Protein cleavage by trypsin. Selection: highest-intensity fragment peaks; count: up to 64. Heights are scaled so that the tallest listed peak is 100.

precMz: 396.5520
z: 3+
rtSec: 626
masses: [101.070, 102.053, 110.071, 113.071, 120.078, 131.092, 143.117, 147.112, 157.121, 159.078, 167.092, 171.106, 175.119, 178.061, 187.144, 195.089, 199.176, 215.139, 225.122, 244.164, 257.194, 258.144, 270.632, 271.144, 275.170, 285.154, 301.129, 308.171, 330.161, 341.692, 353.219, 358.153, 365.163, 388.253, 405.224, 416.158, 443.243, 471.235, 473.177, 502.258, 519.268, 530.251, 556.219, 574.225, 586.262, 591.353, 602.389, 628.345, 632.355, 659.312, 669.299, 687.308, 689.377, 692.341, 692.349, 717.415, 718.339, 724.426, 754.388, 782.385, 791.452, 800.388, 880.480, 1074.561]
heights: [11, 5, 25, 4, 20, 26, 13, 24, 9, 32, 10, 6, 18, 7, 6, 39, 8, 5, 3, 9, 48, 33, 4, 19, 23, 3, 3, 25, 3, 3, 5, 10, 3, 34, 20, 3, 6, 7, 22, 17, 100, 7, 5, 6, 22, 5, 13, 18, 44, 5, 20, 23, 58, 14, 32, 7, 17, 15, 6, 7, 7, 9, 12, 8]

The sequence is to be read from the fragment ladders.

For the precursor at m/z 396.5520 in charge state 3+, the neutral mass is 1186.634 Da.

Take water plus a proton (19.018) as the start and read the y series from the C-terminus:
y1 147.112: +128.094 = K
y2 275.170: +128.058 = Q
y3 388.253: +113.083 = L/I
y5 602.389: +214.136 = a gap that fits L/I + T (order open)
y6 717.415: +115.026 = D
y7 880.480: +163.065 = Y
y9 1074.561: +194.081 = a gap that fits G + H (order open)
Gap between the last y ion and the whole peptide (MH+): 113.08 = L/I

b ladder from the N-terminus, baseline proton = 1.007:
b 308.171: +307.164 = unidentified residues
b 471.235: +163.064 = Y
b 586.262: +115.027 = D
b 687.308: +101.046 = T
b 800.388: +113.080 = L/I
Last b ion to MH+ minus water: 369.24 = unidentified residues

Putting the steps together: L<gap 194.081>YDTLLQK. This is not a full sequence. Read L as L or I.

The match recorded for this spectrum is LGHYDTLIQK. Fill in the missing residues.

- GH: calculated 194.080, observed 194.081
Its calculated mass is 1186.635 Da, and the precursor gives 1186.634.

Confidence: very high
What each peak is:
ion	m/z
y3	388.25
y2-NH3	258.14
immonium H	110.07
b3	308.17
y1	147.11
b6	687.31
y2	275.17
b5	586.26
internal GHYD	473.18
b6-H2O	669.30
y5	602.39
a2	143.12
y7	880.48
immonium Q	101.07
internal GHY	358.15
b7	800.39
y9	1074.56
b7-H2O	782.39
y6	717.42
b4	471.24
a4	443.24
a6	659.31
internal HYD	416.16